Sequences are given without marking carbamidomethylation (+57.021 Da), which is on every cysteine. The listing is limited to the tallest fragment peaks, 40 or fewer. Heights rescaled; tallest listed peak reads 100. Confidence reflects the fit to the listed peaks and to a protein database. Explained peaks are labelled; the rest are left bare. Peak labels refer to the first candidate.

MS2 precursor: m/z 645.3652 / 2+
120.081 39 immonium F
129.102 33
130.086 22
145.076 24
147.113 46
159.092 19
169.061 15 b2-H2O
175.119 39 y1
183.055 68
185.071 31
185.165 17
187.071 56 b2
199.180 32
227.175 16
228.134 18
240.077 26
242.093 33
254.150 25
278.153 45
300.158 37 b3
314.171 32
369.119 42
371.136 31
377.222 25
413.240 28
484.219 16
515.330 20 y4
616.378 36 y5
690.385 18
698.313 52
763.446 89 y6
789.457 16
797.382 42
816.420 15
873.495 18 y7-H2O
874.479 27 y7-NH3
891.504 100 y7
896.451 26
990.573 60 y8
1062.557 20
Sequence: EGIVQFTQLVR (very high)
Chemical formula: C58H96N16O17
Calculated mass: 1288.7139 Da
Share of listed intensity explained: 40%
Bonds covered: 7 of 10
Source protein: Protein C10 (SFRICE_036506, A0A2H1X1I5)
Order not fixed by the main ion series: E1-G2, Q8-V10

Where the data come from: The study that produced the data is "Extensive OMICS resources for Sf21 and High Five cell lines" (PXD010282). Organisms in this study: Spodoptera frugiperda and Trichoplusia ni. Conditions of this sample: strain: Sf21; material: cells; extract: tryptic peptides, high pH reversed-phase prefractionated; method: MaxQuant Andromeda peak list, HCD FTMS. The proteins underwent trypsin digestion. Note that fragments of known charge are reported as if singly charged.